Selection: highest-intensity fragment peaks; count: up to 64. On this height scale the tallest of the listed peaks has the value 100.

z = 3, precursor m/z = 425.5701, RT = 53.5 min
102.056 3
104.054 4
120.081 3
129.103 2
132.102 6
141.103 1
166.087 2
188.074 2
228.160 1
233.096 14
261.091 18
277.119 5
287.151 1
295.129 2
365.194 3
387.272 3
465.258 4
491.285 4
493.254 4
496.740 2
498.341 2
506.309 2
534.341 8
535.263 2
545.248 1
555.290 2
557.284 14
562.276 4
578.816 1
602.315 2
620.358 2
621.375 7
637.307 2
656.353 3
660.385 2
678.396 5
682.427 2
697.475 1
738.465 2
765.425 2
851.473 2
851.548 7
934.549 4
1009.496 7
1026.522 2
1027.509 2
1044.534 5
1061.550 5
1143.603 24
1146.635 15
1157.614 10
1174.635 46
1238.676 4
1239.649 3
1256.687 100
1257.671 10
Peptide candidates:
  QPRQSGSFRVL (prob. 99%)
Molecular formula: C55H91N19O16
Mass error: -0.5 ppm
Explained intensity: 24%
Bonds covered: 8 of 10
Protein: PDZ and LIM domain protein 3 (PDLIM3, Q53GG5)
Residues: 246-256
Neutral mass: 1273.688 Da
Order not fixed by the main ion series: P2-Q4
Peak annotations: b10 at 1143.603, y10 at 1146.635, y4 at 534.341, y5 at 621.375, y1 at 132.102, b9 at 1044.534, y6 at 678.396, b4-NH3 at 493.254, imm(F) at 120.081, y3 at 387.272, b3-NH3 at 365.194, b6-NH3 at 637.307, b9-NH3 at 1027.509, y6-H2O at 660.385, y7 at 765.425, b9-H2O at 1026.522

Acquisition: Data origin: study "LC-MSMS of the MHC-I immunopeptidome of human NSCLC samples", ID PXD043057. Source species: Homo sapiens. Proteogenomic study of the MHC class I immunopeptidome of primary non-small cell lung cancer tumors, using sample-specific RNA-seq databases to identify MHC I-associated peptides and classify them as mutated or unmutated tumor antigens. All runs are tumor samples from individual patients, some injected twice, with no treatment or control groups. Recorded for this sample: material: lung tumor tissue; clinical group: non-small cell lung carcinoma; extract: MHC class I immunoprecipitation (W6/32), eluted peptides. Enzyme: none (no digestion step). The spectra were recorded on orbitrap.